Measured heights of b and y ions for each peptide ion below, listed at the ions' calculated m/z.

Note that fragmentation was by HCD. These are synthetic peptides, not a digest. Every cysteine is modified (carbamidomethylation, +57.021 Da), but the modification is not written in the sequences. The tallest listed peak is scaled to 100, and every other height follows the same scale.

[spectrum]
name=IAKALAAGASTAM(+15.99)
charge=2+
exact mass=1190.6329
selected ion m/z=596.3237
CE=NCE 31
#Product m/z, rel. int., label
166.053, 100, y_1+
185.128, 6, b_2+
237.090, 67, y_2+
313.223, 6, b_3+
338.138, 16, y_3+
384.261, 20, b_4+
425.170, 16, y_4+
427.758, 3, b_10++
496.207, 4, y_5+
497.345, 17, b_5+
553.229, 18, y_6+
568.382, 19, b_6+
624.266, 14, y_7+
639.419, 19, b_7+
695.303, 15, y_8+
696.440, 7, b_8+
767.477, 21, b_9+
808.387, 4, y_9+
854.509, 7, b_10+
955.557, 10, b_11+
1007.519, 6, y_11+
1026.594, 13, b_12+
1078.556, 3, y_12+

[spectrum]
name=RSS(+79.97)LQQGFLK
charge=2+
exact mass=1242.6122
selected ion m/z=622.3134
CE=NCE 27
#Product m/z, rel. int., label
147.113, 100, y_1+
244.140, 29, b_2+
260.197, 80, y_2+
419.184, 18, b_7++
464.287, 32, y_4+
780.340, 26, b_6+
833.488, 28, y_7+
837.361, 53, b_7+
984.430, 86, b_8+
1000.486, 36, y_8+
1097.514, 66, b_9+

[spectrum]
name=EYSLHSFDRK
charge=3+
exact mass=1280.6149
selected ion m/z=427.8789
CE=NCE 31
#Product m/z, rel. int., label
147.113, 2, y_1+
152.111, 7, y_2++
303.214, 16, y_2+
326.674, 7, y_5++
395.204, 100, y_6++
418.241, 9, y_3+
451.746, 13, y_7++
495.262, 62, y_8++
565.309, 18, y_4+
568.262, 2, b_9++
576.793, 9, y_9++
652.341, 83, y_5+
789.400, 23, y_6+

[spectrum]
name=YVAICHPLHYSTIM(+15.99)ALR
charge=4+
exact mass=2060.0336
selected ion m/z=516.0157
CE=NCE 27
#Product m/z, rel. int., label
175.119, 10, y_1+
253.641, 6, y_4++
263.139, 39, b_2+
288.203, 7, y_2+
334.176, 7, b_3+
359.240, 20, y_3+
485.755, 9, y_8++
506.276, 41, y_4+
538.934, 16, y_13+++
546.276, 10, b_9++
554.284, 9, y_9++
576.629, 6, y_14+++
600.308, 100, y_15+++
619.360, 14, y_5+
633.331, 29, y_16+++
659.353, 36, y_11++
720.407, 11, y_6+
721.848, 9, b_12++
727.882, 17, y_12++
807.439, 19, y_7+
807.898, 37, y_13++
864.440, 6, y_14++
970.503, 13, y_8+

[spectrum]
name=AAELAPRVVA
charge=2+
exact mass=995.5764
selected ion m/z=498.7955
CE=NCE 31
#Product m/z, rel. int., label
143.081, 44, b_2+
189.123, 3, y_2+
271.176, 5, y_5++
272.124, 46, b_3+
306.695, 1, y_6++
355.203, 2, b_7++
385.208, 17, b_4+
427.758, 2, y_8++
444.293, 3, y_4+
456.245, 5, b_5+
541.346, 100, y_5+
612.383, 76, y_6+
709.399, 2, b_7+
725.467, 51, y_7+
808.468, 4, b_8+
854.509, 25, y_8+
907.536, 1, b_9+
925.547, 2, y_9+

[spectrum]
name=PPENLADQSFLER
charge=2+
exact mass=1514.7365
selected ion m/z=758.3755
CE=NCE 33
#Product m/z, rel. int., label
175.119, 67, y_1+
195.113, 20, b_2+
304.162, 13, y_2+
324.155, 25, b_3+
390.206, 1, y_6++
417.246, 12, y_3+
438.198, 28, b_4+
551.282, 19, b_5+
564.314, 14, y_4+
622.320, 11, b_6+
651.346, 28, y_5+
661.323, 2, y_11++
709.849, 61, y_12++
737.346, 37, b_7+
779.405, 93, y_6+
865.405, 3, b_8+
894.432, 60, y_7+
952.437, 5, b_9+
965.469, 100, y_8+
1078.553, 33, y_9+
1099.505, 5, b_10+
1192.596, 49, y_10+
1212.589, 2, b_11+
1321.638, 31, y_11+
1341.632, 3, b_12+
1418.691, 39, y_12+

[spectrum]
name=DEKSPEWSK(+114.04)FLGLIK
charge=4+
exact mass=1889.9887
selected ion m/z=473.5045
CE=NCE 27
#Product m/z, rel. int., label
147.113, 26, y_1+
187.144, 3, y_3++
245.077, 14, b_2+
260.197, 25, y_2+
272.197, 4, y_5++
279.132, 5, b_5++
343.653, 15, b_6++
345.731, 4, y_6++
373.172, 12, b_3+
373.281, 8, y_3+
430.302, 100, y_4+
436.693, 4, b_7++
460.204, 24, b_4+
466.800, 11, y_7++
510.316, 45, y_8++
543.386, 34, y_5+
549.647, 5, y_13+++
557.257, 13, b_5+
582.302, 4, b_14+++
603.356, 48, y_9++
674.812, 8, b_10++
686.299, 51, b_6+
690.455, 48, y_6+
872.378, 8, b_7+
932.593, 6, y_7+
1019.625, 9, y_8+

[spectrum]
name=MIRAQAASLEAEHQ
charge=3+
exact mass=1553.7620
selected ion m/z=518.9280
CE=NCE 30
#Product m/z, rel. int., label
147.076, 58, y_1+
201.120, 23, b_3++
242.611, 2, y_4++
245.132, 3, b_2+
284.135, 63, y_2+
300.668, 18, b_5++
307.132, 1, y_5++
336.187, 34, b_6++
363.674, 9, y_6++
371.705, 10, b_7++
401.233, 10, b_3+
407.190, 2, y_7++
413.178, 22, y_3+
415.221, 15, b_8++
471.763, 2, b_9++
472.270, 6, b_4+
484.215, 70, y_4+
536.284, 2, b_10++
600.329, 36, b_5+
613.258, 100, y_5+
655.826, 14, y_12++
671.366, 75, b_6+
712.368, 11, y_13++
726.342, 32, y_6+
742.403, 53, b_7+
813.374, 61, y_7+
829.435, 60, b_8+
884.411, 7, y_8+
942.519, 11, b_9+

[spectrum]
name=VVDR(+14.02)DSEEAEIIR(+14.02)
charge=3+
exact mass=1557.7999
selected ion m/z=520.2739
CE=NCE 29
#Product m/z, rel. int., label
189.135, 22, y_1+
199.144, 14, b_2+
302.219, 29, y_2+
308.195, 2, y_5++
314.171, 1, b_3+
408.198, 6, b_7++
415.303, 48, y_3+
472.720, 11, b_8++
508.238, 5, b_9++
544.345, 62, y_4+
615.382, 50, y_5+
623.325, 11, y_10++
680.839, 100, y_11++
686.347, 12, b_6+
730.373, 59, y_12++
744.425, 23, y_6+
815.389, 34, b_7+
944.432, 33, b_8+
1015.469, 11, b_9+
1144.512, 8, b_10+

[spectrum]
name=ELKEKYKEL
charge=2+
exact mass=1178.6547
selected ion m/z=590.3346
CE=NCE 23
#Product m/z, rel. int., label
132.102, 4, y_1+
243.134, 51, b_2+
261.145, 14, y_2+
389.239, 13, y_3+
460.266, 22, b_7++
469.271, 64, y_7++
500.271, 11, b_4+
524.787, 100, b_8++
525.813, 74, y_8++
552.303, 11, y_4+
628.366, 10, b_5+
680.398, 17, y_5+
791.430, 15, b_6+
809.440, 33, y_6+
919.525, 26, b_7+
937.535, 31, y_7+

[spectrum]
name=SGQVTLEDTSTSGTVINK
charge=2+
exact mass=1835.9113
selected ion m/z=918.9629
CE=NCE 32
#Product m/z, rel. int., label
145.061, 11, b_2+
147.113, 6, y_1+
261.156, 36, y_2+
273.119, 100, b_3+
372.188, 22, b_4+
374.240, 23, y_3+
473.235, 17, b_5+
473.308, 15, y_4+
574.356, 6, y_5+
586.320, 7, b_6+
631.377, 22, y_6+
715.362, 7, b_7+
718.409, 19, y_7+
819.457, 18, y_8+
906.489, 22, y_9+
1007.537, 28, y_10+
1122.564, 43, y_11+
1251.606, 56, y_12+
1364.690, 33, y_13+
1465.738, 55, y_14+
1564.807, 13, y_15+

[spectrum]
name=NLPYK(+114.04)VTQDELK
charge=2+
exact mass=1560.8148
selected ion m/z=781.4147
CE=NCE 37
#Product m/z, rel. int., label
147.113, 50, y_1+
228.134, 13, b_2+
260.197, 43, y_2+
325.187, 20, b_3+
389.239, 20, y_3+
488.250, 15, b_4+
504.266, 36, y_4+
619.325, 12, y_9++
632.325, 20, y_5+
667.851, 41, y_10++
733.373, 100, y_6+
832.441, 94, y_7+
1074.579, 49, y_8+
1237.642, 24, y_9+
1334.695, 45, y_10+

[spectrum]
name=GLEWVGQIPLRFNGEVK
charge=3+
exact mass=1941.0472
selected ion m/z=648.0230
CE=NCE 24
#Product m/z, rel. int., label
147.113, 2, y_1+
171.113, 20, b_2+
246.181, 4, y_2+
300.155, 13, b_3+
486.235, 9, b_4+
530.301, 10, y_9++
585.303, 11, b_5+
586.843, 6, y_10++
650.872, 6, y_11++
679.383, 100, y_12++
728.917, 59, y_13++
821.957, 54, y_14++
886.478, 24, y_15++
1059.595, 2, y_9+

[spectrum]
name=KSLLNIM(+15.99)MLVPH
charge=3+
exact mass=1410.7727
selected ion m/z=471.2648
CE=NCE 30
#Product m/z, rel. int., label
156.077, 25, y_1+
216.134, 1, b_2+
233.145, 1, y_4++
253.130, 100, y_2+
278.676, 2, b_5++
298.665, 3, y_5++
329.218, 4, b_3+
335.218, 4, b_6++
352.198, 20, y_3+
372.183, 12, y_6++
408.736, 9, b_7++
428.725, 6, y_7++
442.302, 8, b_4+
465.282, 14, y_4+
556.345, 29, b_5+
596.323, 28, y_5+
669.429, 34, b_6+
743.358, 10, y_6+
816.465, 8, b_7+
947.505, 4, b_8+